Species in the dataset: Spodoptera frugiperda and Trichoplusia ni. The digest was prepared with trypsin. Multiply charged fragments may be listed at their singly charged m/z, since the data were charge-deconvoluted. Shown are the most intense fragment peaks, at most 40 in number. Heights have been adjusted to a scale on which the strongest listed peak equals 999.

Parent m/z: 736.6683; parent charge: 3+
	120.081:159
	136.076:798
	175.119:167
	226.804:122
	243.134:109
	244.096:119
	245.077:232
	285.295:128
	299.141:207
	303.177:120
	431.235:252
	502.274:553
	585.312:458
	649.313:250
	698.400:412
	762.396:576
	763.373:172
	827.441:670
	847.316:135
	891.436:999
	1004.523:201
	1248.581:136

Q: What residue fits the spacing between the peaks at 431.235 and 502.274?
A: It works out to 71.039, which fits alanine (A) (residue mass 71.037).

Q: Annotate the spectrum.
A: 175.119 y(1) | 303.177 y(2) | 431.235 y(3) | 502.274 y(4) | 649.313 y(5) | 762.396 y(6) | 891.436 y(7) | 1004.523 y(8) | 1248.581 y(10) | 847.316 b(7) | 585.312 y(5)-CH4SO | 698.400 y(6)-CH4SO | 827.441 y(7)-CH4SO | 299.141 a(2) | 243.134 int. EI | 245.077 int. DE | 136.076 imm Y

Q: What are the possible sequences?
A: YYGGNEYIDEIEIM[Oxidation]AQQR
Posterior probability: 99%

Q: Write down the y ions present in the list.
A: y1, y2, y3, y4, y5, y6, y7, y8 and y10.

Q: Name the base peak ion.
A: m/z 891.436, ion y(7), the last 7 residues (EIMAQQR), charge 1+.

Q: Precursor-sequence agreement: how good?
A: Compared with the calculated m/z (736.6686), the error amounts to -0.5 ppm.